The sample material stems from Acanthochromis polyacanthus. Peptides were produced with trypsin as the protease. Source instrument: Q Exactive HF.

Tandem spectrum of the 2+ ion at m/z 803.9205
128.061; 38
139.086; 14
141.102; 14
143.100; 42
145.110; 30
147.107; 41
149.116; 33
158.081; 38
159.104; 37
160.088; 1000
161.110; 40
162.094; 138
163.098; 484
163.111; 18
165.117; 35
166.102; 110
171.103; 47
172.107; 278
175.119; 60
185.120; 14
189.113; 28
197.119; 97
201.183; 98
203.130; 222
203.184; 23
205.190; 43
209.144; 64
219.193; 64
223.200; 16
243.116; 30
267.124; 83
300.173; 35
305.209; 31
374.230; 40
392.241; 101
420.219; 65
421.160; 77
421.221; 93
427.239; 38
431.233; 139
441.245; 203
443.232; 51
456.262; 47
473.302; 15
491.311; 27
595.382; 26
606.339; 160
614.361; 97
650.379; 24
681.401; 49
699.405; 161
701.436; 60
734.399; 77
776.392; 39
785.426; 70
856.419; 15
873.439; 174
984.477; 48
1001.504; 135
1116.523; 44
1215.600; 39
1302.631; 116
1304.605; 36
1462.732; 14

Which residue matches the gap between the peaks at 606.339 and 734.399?
Observed 128.060, residue mass 128.059, matched to glutamine (Q).

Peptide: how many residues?
A total of 13 residues.

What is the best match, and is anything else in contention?
(itraq8)-SVDQPPGSVSSSR
Estimated confidence: firm, 99%

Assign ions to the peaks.
y1 175.12; b1 392.24; b2-H2O 473.30; b2 491.31; b3 606.34; b4 734.40; y8 776.39; y9-NH3 856.42; y9 873.44; y10-NH3 984.48; y10 1001.50; y11 1116.52; y12 1215.60